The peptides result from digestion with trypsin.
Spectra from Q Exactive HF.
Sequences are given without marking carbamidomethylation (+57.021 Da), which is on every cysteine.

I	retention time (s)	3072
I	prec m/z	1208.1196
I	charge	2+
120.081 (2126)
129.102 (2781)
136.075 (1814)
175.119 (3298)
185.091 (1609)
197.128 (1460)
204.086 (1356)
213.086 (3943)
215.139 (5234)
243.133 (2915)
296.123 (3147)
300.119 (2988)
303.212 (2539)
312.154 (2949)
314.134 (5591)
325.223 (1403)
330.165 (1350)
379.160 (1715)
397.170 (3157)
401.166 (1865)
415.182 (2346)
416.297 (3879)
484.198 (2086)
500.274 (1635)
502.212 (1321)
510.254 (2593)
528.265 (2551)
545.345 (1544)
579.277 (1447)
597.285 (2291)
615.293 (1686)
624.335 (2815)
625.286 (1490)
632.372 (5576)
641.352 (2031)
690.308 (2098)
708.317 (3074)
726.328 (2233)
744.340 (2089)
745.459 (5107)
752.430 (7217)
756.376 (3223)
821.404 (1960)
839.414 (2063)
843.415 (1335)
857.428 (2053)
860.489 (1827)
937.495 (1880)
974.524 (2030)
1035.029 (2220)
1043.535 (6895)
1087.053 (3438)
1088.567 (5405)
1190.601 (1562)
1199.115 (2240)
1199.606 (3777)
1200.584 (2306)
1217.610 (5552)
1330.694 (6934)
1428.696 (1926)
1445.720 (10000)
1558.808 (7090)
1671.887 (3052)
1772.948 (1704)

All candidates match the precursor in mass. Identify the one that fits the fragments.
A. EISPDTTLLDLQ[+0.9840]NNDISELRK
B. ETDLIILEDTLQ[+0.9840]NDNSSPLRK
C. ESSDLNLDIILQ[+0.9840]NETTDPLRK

Final answer: A, EISPDTTLLDLQ[+0.9840]NNDISELRK. b and y ion matches: 21 for A, 2 for B and 2 for C.

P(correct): 0.98
Peak annotations:
1445.720 y12
1558.808 y13
1330.694 y11
1043.535 y18(2+)
314.134 internal PDT
632.372 y5
1217.610 y10
1088.567 y9
215.139 a2
745.459 y6
213.086 internal PD
416.297 y3
1199.606 parent-NH3(2+)
1087.053 y19(2+)
296.123 internal PDT-H2O
1671.887 y14
300.119 internal SPD
312.154 b3-H2O
243.133 b2
129.102 y1-H2O
528.265 internal PDTTL
303.212 y2
415.182 internal PDTT
1200.584 y10-NH3
1199.115 parent-H2O(2+)
726.328 b7-H2O
1035.029 y18-NH3(2+)
744.340 b7
839.414 b8-H2O
857.428 b8
641.352 internal PDTTLL
974.524 y8
1428.696 y12-NH3
937.495 y16(2+)
401.166 internal SPDT
860.489 y7
1772.948 y15
185.091 internal SP
545.345 y4
625.286 b6-H2O
330.165 b3